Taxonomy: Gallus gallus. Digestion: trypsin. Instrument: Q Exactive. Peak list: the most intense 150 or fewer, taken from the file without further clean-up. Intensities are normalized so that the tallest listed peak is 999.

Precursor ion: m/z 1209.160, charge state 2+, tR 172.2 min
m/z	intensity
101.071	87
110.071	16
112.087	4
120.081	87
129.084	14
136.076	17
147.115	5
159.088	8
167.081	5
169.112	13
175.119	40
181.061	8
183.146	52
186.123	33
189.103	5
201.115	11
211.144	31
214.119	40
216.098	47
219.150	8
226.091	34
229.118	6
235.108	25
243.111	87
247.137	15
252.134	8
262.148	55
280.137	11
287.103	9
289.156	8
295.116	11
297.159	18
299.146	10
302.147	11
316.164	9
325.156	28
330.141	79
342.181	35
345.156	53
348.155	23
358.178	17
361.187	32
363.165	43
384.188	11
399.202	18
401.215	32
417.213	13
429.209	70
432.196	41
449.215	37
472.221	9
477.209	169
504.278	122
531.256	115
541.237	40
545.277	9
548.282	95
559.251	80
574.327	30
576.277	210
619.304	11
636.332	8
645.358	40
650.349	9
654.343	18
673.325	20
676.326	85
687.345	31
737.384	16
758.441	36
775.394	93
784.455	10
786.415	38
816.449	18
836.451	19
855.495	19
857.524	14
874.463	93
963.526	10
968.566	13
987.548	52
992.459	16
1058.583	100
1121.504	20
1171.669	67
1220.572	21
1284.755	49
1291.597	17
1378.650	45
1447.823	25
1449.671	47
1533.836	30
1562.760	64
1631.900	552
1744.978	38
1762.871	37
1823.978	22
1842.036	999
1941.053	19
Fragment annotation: 175.119 = y1 +R | 262.148 = y2 +S | 504.278 = y4 +LE | 619.304 = y5 +D | 676.326 = y6 +G | 775.394 = y7 +V | 874.463 = y8 +V | 987.548 = y9 +L | 1058.583 = y10 +A | 1171.669 = y11 +I | 1284.755 = y12 +L | 1447.823 = y13 +Y | 1631.900 = y15 +PS | 816.449 = y15++ | 1744.978 = y16 +I | 1842.036 = y17 +P | 235.108 = b2 +FS | 363.165 = b3 +Q | 477.209 = b4 +N | 576.277 = b5 +V | 673.325 = b6 +P | 786.415 = b7 +I | 345.156 = b3-H2O | 559.251 = b5-NH3 | 449.215 = a4 | 548.282 = a5 | 186.123 = internal NV-CO | 211.144 = internal PI | 214.119 = internal NV | 216.098 = internal SQ | 229.118 = internal DL | 330.141 = internal SQN | 348.155 = internal PSY | 429.209 = internal SQNV | 574.327 = internal PSYLI | 645.358 = internal PSYLIA | 101.071 = Imm-Q | 112.087 = Imm-R-NH3 | 120.081 = Imm-F | 136.076 = Imm-Y
What it could be:
1. FSQNVPIPSYLIALVVGDLESR (99%)
Molecular formula: C111H177N27O33; Calculated monoisotopic mass: 2416.3002 Da; Backbone bonds with an ion: 18 of 21; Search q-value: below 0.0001; Neutral mass: 2416.305 Da